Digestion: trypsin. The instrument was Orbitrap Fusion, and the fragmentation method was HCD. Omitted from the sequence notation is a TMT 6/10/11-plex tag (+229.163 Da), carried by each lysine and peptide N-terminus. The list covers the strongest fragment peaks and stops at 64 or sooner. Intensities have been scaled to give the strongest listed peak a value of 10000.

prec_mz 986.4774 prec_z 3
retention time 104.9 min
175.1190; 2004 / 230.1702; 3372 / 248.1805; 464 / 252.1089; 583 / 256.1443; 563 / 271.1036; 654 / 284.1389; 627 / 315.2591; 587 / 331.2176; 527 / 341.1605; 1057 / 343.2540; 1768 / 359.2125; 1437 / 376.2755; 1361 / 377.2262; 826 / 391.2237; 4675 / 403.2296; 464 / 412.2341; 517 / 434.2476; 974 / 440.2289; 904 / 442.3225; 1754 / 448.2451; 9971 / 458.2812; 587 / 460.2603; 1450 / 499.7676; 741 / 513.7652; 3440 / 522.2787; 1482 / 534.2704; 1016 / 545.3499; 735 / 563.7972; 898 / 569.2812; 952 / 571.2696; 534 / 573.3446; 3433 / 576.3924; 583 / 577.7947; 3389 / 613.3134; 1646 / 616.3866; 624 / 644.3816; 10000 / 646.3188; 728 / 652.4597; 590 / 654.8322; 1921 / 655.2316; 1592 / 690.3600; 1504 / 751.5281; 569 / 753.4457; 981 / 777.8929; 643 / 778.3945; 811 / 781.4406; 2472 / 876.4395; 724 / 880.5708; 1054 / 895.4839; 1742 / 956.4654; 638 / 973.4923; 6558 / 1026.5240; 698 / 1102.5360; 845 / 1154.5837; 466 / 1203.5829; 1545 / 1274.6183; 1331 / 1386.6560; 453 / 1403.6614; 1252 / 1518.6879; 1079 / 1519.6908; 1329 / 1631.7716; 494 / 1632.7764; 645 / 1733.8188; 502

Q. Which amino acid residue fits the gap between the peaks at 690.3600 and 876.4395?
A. A residue mass of 186.0793, that of tryptophan (W), matches the observed gap of 186.0795.

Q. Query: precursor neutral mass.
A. 2956.410 Da, calculated as (m/z − 1.00728) × 3.

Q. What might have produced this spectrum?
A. {"ETLAHNMQATLDEATEPWGVMVER": "highly likely"}

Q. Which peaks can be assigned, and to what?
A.
y1 175.1190
cleaved tag 230.1702
int(HN) 252.1089
int(PW-28) 256.1443
int(PW) 284.1389
a1 331.2176
int(PWG) 341.1605
b1 359.2125
b5(2+) 391.2237
y3 403.2296
int(PWGV) 440.2289
b6(2+) 448.2451
b2 460.2603
b7(2+) 513.7652
y4 534.2704
a3 545.3499
b8-17(2+) 569.2812
int(PWGVM) 571.2696
b3 573.3446
b8(2+) 577.7947
b9(2+) 613.3134
a4 616.3866
b4 644.3816
b10-18(2+) 654.8322
y6 690.3600
a5 753.4457
b12(2+) 777.8929
b12(2+) 13C 778.3945
b5 781.4406
y7 876.4395
b6 895.4839
y8-17 956.4654
y8 973.4923
b7 1026.5240
y9 1102.5360
b8 1154.5837
y10 1203.5829
y11 1274.6183
y12 1403.6614
y13 1518.6879
y13 13C 1519.6908
y14 1631.7716
y14 13C 1632.7764

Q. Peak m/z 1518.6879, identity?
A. The peak at m/z 1518.6879 is y13: the last 13 residues (DEATEPWGVMVER), charge 1+.

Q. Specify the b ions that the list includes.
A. b1, b2, b3, b4, b5, b6, b7, b8, b9 and b12.